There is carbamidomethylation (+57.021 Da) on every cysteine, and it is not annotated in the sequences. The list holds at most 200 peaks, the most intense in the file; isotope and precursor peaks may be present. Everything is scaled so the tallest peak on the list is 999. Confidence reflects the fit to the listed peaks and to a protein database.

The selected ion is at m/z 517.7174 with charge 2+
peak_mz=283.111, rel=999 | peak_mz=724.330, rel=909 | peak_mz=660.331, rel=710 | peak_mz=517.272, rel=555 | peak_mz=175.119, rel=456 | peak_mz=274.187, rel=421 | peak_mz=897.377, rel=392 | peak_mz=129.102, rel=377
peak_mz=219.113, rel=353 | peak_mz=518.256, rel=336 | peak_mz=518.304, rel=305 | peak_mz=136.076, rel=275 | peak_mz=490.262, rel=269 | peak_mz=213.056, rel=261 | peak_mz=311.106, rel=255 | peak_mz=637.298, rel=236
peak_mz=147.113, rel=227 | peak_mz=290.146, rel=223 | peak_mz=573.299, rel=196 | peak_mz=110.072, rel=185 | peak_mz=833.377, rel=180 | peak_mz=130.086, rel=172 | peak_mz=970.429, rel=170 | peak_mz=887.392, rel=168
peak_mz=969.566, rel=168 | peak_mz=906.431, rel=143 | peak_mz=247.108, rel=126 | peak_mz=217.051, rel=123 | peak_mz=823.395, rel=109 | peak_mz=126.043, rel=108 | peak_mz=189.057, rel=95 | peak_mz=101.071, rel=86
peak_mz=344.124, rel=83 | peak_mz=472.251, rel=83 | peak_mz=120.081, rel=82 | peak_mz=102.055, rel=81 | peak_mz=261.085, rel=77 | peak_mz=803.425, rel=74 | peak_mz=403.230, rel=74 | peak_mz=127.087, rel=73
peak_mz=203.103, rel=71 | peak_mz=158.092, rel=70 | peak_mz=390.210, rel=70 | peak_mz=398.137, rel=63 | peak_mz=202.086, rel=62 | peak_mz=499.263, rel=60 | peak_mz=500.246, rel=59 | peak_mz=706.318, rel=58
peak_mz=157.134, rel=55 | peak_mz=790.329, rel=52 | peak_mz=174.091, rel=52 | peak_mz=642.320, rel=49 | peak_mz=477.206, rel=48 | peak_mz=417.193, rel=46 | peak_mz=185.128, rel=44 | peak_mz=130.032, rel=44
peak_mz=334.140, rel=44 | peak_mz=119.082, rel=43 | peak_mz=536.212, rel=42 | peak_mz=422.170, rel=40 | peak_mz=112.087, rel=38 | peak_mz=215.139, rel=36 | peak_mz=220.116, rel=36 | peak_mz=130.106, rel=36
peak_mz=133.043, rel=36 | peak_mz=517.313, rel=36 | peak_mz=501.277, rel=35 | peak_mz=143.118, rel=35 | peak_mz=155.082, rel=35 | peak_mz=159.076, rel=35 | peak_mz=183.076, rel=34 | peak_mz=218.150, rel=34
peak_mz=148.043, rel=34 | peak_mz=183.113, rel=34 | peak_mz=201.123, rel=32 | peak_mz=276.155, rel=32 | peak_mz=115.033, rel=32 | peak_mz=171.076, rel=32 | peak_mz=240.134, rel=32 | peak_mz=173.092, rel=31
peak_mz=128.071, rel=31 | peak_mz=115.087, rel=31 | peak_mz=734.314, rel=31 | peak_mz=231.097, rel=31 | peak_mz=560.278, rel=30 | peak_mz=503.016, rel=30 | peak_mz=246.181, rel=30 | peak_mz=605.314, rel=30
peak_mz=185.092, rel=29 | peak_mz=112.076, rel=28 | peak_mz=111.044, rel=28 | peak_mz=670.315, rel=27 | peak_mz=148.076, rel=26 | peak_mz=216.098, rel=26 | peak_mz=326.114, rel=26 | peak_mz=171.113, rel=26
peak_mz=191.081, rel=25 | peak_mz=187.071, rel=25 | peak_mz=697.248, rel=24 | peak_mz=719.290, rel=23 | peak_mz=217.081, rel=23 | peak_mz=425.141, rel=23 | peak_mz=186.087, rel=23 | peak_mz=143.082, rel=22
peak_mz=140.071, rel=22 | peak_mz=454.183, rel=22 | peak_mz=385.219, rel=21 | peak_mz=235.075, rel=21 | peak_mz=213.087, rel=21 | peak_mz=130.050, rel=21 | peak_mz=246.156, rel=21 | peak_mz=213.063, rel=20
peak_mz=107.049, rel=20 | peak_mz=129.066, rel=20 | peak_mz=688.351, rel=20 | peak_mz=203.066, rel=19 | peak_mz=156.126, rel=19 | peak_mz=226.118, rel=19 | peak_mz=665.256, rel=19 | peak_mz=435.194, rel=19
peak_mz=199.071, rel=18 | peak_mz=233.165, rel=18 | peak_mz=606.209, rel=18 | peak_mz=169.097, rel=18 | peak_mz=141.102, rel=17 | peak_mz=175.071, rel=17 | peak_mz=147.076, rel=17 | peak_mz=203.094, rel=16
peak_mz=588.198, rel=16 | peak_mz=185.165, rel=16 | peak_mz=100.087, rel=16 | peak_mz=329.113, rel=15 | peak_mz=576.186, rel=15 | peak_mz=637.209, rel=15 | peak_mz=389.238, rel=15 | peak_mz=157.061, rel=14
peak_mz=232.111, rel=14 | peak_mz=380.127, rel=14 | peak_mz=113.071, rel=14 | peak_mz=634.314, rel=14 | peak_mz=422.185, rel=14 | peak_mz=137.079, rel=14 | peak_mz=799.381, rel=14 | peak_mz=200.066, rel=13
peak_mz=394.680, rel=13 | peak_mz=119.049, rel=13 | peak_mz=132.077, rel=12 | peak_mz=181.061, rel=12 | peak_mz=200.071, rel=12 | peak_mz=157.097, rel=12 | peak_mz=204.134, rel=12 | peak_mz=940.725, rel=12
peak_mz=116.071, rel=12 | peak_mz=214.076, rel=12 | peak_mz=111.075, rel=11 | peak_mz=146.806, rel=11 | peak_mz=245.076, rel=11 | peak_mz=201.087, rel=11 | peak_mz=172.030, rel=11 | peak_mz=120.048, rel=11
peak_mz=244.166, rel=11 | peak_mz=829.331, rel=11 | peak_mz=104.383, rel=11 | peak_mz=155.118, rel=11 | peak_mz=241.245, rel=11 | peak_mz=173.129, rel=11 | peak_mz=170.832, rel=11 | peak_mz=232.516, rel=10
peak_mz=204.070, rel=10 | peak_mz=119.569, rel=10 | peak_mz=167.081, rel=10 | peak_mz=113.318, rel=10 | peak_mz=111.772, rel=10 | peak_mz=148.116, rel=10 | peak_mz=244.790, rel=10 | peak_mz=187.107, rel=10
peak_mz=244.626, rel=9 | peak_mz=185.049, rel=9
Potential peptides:
1. M(ox)YSM(ox)SEVR, 99%
Elemental formula: C41H67N11O16S2 | Monoisotopic mass: 1033.4209 Da | Share of listed intensity explained: 42% | Residues whose order the peaks leave open: none
Peaks accounted for: 102.055 is immonium E; 112.087 is immonium R-NH3; 120.048 is a1; 136.076 is immonium Y; 137.079 is immonium Y 13C; 158.092 is y1-NH3; 175.119 is y1; 247.108 is b2-CH4SO; 274.187 is y2; 283.111 is a2; 311.106 is b2; 334.140 is b3-CH4SO; 380.127 is b3-H2O; 385.219 is y3-H2O; 398.137 is b3; 403.230 is y3; 435.194 is y7-H2O++; 472.251 is y4-H2O; 490.262 is y4; 573.299 is y5-CH4SO; 637.298 is y5; 660.331 is y6-CH4SO; 697.248 is b6-CH4SO; 706.318 is y6-H2O; 724.330 is y6; 823.395 is y7-CH4SO; 887.392 is y7

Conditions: Organism: Nicotiana benthamiana. Recorded for this sample: material: leaf; extract: streptavidin-enriched biotinylated proteins; treatment: biotin labelling; method: Q Exactive HF, top7; pooled peak list. Proteolysis was carried out with trypsin. Fragment m/z values are singly charged equivalents where a charge could be assigned, and as recorded otherwise.